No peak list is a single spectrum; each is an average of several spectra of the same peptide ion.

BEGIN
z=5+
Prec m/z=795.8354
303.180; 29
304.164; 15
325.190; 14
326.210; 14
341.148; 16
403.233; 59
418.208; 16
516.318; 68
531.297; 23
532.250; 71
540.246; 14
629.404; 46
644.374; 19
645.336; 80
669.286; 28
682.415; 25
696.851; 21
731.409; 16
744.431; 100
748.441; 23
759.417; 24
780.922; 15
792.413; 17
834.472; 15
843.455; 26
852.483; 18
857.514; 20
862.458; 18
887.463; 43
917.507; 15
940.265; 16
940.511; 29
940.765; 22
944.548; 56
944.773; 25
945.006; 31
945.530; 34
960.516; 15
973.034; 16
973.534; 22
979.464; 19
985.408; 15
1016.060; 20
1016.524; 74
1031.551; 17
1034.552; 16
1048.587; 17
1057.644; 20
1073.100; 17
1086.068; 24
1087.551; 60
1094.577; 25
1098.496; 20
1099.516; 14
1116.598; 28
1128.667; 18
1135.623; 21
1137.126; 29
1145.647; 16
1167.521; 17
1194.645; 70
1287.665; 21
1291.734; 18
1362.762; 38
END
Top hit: SIQDYPKPGILFRDVTSLLEDPKAYALSIDLLVER
P(correct): 0.90
Other contenders: none
PTMs: none
Elemental formula: C182H292N44O55
Bond coverage: 16 of 34
Protein: Adenine phosphoribosyltransferase (apt, P69503)
Position in protein: 17-51
Organism: Escherichia coli
Residues the ladder does not order: S1-K7, P8-T16, S17-L18, L19-E20, P22-K23, E34-R35
Marked peaks: 304.164: y2 | 403.233: y3 | 516.318: y4 | 531.297: int PKAYA | 629.404: y5 | 644.374: int PKAYAL | 744.431: y6 | 843.455: y15-NH3^2 | 857.514: y7 | 944.548: y8 | 973.034: y17^2 | 973.534: b26^3 | 1016.060: b18^2 | 1048.587: y28^3 | 1057.644: y9 | 1073.100: y19^2 | 1128.667: y10 | 1137.126: b20^2 | 1194.645: b21^2 | 1291.734: y11 | 1362.762: y12

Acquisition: Derived from Escherichia coli. Ion dissociation was performed by HCD.